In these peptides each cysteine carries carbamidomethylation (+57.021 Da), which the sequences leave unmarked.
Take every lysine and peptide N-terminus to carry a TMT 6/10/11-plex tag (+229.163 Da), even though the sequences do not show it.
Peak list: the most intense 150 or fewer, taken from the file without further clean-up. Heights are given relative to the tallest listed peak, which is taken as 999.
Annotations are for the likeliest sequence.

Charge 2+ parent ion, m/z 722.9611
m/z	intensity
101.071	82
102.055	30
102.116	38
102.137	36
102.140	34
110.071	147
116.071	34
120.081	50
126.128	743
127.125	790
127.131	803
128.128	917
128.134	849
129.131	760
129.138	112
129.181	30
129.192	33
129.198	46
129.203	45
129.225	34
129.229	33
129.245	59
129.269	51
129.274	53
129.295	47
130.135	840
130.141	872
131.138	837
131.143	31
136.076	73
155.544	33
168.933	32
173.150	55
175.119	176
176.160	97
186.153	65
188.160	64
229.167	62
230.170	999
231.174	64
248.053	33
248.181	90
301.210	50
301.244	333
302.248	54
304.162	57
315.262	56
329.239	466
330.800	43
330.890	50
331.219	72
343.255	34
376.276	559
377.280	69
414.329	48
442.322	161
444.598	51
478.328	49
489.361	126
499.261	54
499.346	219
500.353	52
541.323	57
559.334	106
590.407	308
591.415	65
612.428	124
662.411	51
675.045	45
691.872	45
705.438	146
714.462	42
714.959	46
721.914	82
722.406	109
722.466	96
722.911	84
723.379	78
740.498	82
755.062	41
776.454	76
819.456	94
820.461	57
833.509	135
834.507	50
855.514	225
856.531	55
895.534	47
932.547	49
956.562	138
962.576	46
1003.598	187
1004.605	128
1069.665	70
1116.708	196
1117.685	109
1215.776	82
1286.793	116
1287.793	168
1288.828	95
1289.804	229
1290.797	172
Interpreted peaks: 376.276: y1 +K | 489.361: y2 +I | 590.407: y3 +T | 705.438: y4 +D | 1003.598: y7 +GLQ | 329.239: b1 +V | 442.322: b2 +L | 499.346: b3 +G | 612.428: b4 +L | 855.514: b6 +QD | 956.562: b7 +T | 301.244: a1 | 414.329: a2 | 101.071: imm Q | 230.170: intact tag | 126.128: reporter ion | 127.125: reporter ion | 127.131: reporter ion | 128.128: reporter ion | 128.134: reporter ion | 129.131: reporter ion | 129.138: reporter ion | 130.135: reporter ion | 130.141: reporter ion | 131.138: reporter ion | 131.143: reporter ion | 231.174: intact tag isotope | 302.248: a1 isotope | 377.280: y1 isotope | 500.353: b3 isotope | 591.415: y3 isotope | 1004.605: y7 isotope
Proposed peptide: VLGLQDTIK
Certainty: 99%
Other candidates: n/a
Monoisotopic mass: 1443.9067 Da | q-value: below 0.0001 | Protein match: Paralemmin-1 (Palm, Q920Q0) | Location: 316-324 | Measured neutral mass: 1443.908 Da | Order not fixed by the main ion series: none

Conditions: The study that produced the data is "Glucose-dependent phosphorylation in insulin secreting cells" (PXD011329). Derived from Rattus norvegicus. Recorded for this sample: strain: INS-1E; material: cell lysate; medium: Krebs-Ringer bicarbonate HEPES buffer; multiplexed conditions: high glucose 16.7 mM and low glucose 2.5 mM at 5, 30 and 60 min. Proteins were subjected to digestion with trypsin. Instrument used: LTQ Orbitrap Elite.